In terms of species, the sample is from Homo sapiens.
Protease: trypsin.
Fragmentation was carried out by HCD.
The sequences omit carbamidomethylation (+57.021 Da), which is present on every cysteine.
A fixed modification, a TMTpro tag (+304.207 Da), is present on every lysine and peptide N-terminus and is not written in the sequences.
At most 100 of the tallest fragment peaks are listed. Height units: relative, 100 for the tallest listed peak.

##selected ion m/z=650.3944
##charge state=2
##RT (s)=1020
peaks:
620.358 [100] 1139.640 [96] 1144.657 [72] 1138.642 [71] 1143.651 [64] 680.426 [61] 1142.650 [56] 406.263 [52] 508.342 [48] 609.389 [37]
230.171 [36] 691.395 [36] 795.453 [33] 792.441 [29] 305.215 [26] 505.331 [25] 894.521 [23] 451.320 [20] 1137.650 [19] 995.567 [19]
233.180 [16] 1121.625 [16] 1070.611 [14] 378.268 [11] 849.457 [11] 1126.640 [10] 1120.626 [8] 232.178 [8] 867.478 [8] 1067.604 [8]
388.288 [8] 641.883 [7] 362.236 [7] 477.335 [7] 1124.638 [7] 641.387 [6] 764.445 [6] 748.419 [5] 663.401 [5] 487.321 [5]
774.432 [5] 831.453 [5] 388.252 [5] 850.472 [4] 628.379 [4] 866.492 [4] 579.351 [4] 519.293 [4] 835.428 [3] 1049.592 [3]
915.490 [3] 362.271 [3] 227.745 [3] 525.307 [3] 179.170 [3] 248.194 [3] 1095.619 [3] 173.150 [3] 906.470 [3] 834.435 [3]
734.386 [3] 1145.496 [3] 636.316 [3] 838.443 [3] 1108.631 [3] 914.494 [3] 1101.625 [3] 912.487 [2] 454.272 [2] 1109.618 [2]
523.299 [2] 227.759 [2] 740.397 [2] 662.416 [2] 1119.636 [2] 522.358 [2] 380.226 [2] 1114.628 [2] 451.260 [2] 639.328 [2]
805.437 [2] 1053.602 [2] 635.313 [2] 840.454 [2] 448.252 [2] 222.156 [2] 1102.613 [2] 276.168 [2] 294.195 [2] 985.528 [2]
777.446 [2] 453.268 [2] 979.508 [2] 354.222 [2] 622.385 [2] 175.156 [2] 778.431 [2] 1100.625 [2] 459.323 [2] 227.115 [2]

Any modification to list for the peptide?
No, nothing to report.

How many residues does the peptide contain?
7 residues in total.

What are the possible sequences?
1) TVDATGK 0.99

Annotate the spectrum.
m/z 620.358: b3+
m/z 680.426: y4+
m/z 406.263: b1+
m/z 508.342: y2+
m/z 609.389: y3+
m/z 691.395: b4+
m/z 795.453: y5+
m/z 792.441: b5+
m/z 305.215: intact tag
m/z 505.331: b2+
m/z 894.521: y6+
m/z 451.320: y1+
m/z 378.268: a1+
m/z 849.457: b6+
m/z 641.883: precursor-NH3++
m/z 477.335: a2+
m/z 641.387: precursor-H2O++
m/z 764.445: a5+
m/z 663.401: y4-NH3+
m/z 487.321: b2-H2O+
m/z 774.432: b5-H2O+
m/z 831.453: b6-H2O+
m/z 662.416: y4-H2O+
m/z 777.446: y5-H2O+
m/z 778.431: y5-NH3+

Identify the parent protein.
U4/U6 small nuclear ribonucleoprotein Prp3 (PRPF3, O43395), residues 264 to 270.

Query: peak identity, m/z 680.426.
mz=680.426; ion=y4+; description=the last 4 residues (ATGK), charge 1+

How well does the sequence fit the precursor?
Error in ppm: +3.9 (calculated m/z 650.3918).

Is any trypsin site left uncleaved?
Count: 0.